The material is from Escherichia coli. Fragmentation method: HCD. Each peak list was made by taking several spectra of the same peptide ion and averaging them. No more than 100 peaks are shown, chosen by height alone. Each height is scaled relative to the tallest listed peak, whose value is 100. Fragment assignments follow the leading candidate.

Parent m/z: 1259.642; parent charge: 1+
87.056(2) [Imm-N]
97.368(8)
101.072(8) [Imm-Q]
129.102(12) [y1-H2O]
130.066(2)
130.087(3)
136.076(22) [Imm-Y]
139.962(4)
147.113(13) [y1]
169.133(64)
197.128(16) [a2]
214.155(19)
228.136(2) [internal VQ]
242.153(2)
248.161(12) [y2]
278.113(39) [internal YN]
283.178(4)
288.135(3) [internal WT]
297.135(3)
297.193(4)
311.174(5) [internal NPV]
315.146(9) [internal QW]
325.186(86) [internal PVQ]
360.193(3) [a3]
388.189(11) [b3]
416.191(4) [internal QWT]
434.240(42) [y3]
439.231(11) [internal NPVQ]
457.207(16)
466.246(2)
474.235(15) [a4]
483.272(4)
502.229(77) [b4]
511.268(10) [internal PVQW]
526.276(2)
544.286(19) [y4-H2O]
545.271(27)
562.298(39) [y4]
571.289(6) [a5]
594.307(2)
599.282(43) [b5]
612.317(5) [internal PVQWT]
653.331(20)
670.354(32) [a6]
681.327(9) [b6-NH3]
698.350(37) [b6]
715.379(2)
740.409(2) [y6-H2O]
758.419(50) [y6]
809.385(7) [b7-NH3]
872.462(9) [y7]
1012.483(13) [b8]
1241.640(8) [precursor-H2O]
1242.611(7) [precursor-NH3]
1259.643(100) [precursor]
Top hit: Q[-17.0265]LYNPVQWTK
Confidence: almost certain
Other possibilities: none close
Mods: cyclisation to pyroglutamate on Q1
Chemical formula: C60H86N14O16
Theoretical neutral mass: 1258.6346 Da
Protein match: Malonyl CoA-acyl carrier protein transacylase (fabD, P0AAI9)
Species: Escherichia coli
Stretches of unproven order: Q1-Y3